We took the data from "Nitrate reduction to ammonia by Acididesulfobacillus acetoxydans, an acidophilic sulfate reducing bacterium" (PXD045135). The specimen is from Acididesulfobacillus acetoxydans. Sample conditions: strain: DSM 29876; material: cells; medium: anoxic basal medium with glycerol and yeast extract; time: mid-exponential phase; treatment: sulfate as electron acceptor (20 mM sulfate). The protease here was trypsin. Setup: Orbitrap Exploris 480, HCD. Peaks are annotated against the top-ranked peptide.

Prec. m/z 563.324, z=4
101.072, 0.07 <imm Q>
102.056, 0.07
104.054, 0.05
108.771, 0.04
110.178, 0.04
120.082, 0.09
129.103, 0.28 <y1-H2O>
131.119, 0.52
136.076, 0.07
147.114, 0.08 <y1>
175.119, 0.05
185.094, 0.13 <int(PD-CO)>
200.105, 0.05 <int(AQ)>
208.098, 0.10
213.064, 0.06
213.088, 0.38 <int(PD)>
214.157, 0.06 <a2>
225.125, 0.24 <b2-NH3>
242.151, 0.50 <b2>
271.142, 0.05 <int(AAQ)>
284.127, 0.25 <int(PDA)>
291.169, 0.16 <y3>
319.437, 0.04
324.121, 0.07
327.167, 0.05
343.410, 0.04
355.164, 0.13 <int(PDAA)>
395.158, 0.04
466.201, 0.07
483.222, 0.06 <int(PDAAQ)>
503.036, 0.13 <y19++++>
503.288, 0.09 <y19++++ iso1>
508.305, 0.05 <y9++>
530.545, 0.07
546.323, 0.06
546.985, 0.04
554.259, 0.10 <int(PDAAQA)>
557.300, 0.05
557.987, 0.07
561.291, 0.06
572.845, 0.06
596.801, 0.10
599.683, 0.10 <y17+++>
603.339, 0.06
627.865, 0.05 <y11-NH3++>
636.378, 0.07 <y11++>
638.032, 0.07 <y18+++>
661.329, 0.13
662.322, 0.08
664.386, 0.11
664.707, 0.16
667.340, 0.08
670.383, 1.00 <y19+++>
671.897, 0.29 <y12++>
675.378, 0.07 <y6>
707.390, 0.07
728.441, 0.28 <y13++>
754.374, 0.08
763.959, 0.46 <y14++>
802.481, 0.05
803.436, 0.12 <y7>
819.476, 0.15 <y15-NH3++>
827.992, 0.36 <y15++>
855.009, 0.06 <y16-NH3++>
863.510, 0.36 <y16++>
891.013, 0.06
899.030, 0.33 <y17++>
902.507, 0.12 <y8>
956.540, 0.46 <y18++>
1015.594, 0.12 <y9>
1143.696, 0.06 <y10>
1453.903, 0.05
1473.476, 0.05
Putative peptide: IQPDAAQAIAQKLVQRLDGSK - very strong, 99%
Explained intensity: 72% | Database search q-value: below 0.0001 | Protein: Propeptide PepSY amd peptidase M4 (DEACI_1129, A0A8S0XAY7) | Measured neutral mass: 2249.267 Da